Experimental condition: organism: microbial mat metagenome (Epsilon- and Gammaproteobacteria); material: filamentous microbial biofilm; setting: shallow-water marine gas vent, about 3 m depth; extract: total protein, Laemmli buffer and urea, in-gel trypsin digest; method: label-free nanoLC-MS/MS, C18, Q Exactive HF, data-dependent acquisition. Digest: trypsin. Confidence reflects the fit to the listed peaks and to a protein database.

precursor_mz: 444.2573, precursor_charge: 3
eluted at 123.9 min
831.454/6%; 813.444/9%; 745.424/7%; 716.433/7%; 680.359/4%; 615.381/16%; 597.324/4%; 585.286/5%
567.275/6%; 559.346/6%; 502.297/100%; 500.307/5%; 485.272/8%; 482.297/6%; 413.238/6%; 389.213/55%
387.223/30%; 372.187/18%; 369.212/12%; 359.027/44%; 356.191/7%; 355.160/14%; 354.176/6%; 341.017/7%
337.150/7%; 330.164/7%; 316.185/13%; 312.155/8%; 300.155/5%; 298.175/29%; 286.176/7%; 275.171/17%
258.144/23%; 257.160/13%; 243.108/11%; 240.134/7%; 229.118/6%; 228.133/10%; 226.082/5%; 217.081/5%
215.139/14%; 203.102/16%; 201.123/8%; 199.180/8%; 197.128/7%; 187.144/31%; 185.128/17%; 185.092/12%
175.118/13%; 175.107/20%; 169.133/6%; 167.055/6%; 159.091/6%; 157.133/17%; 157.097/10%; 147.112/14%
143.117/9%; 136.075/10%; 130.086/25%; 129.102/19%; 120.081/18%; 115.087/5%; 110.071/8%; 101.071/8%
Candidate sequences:
1) TTLAIDTIINQK, 0.75
2) TTIAIDTILNQK, 0.25
Neutral mass: 1329.750 Da
Identified fragments (best match):
- immonium Q, 101.071
- y1-H2O, 129.102
- y1-NH3, 130.086
- y1, 147.112
- internal-LA-CO, 157.133
- a2, 175.107
- b2-H2O, 185.092
- internal-LA, 185.128
- internal-TL-CO, 187.144
- internal-TL-H2O, 197.128
- internal-ID-CO, 201.123
- b2, 203.102
- internal-TL, 215.139
- internal-DT, 217.081
- internal-IN, 228.133
- internal-ID, 229.118
- internal-NQ, 243.108
- y2-H2O, 257.160
- y2-NH3, 258.144
- y2, 275.171
- internal-TLA, 286.176
- b3-H2O, 298.175
- internal-AID, 300.155
- internal-IDT-H2O, 312.155
- b3, 316.185
- internal-IDT, 330.164
- internal-INQ, 356.191
- b4-H2O, 369.212
- y3-NH3, 372.187
- b4, 387.223
- y3, 389.213
- internal-LAID, 413.238
- b5-H2O, 482.297
- y4-NH3, 485.272
- b5, 500.307
- y4, 502.297
- b6-H2O, 597.324
- y5, 615.381
- y6, 716.433
- y7-H2O, 813.444
- y7, 831.454